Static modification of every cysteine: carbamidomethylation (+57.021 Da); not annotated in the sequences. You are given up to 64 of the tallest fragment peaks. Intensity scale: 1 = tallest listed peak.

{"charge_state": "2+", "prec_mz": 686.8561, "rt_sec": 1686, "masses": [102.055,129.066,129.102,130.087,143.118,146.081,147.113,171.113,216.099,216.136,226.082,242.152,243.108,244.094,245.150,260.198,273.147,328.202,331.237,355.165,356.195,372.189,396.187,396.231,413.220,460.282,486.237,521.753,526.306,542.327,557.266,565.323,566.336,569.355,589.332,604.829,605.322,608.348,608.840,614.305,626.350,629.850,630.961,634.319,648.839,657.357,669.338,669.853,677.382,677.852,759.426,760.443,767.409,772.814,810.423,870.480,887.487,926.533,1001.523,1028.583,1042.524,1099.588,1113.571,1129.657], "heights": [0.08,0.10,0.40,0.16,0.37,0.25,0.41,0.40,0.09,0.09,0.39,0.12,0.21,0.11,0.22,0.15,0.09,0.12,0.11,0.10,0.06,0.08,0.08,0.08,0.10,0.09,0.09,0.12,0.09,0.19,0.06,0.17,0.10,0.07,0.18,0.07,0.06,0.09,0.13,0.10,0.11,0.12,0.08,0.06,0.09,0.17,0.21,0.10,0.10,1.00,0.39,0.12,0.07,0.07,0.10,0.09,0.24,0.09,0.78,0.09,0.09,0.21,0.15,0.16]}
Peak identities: imm. E 102.055; a1 129.066; y1-H2O 129.102; y1-NH3 130.087; GI-CO internal 143.118; y1 147.113; GI internal 171.113; a2 216.099; SK internal 216.136; b2-H2O 226.082; b2 244.094; y2 260.198; y3 331.237; b3-NH3 355.165; b3 372.189; NQGI internal 413.220; y4 460.282; b4 486.237; b9^2 521.753; b10^2 557.266; y10^2 565.323; y5 589.332; y11^2 608.840; b5 614.305; prec-H2O^2 677.852; y7 759.426; y8 887.487; y9 1001.523
ID: [Acetyl]-NSKNQGIEEALK
Posterior probability: 0.99
Formula: C57H97N17O22
Calculated monoisotopic mass: 1371.6994 Da
Error: -1.3 ppm
Share of listed intensity explained: 61%
Backbone bonds with an ion: 10 of 11
Protein: Vinculin (VCL, P18206)
Measured neutral mass: 1371.698 Da
Residues the ladder does not order: G6-I7

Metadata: Sample species: Homo sapiens. Protease: trypsin. MS2 fragmentation method: HCD.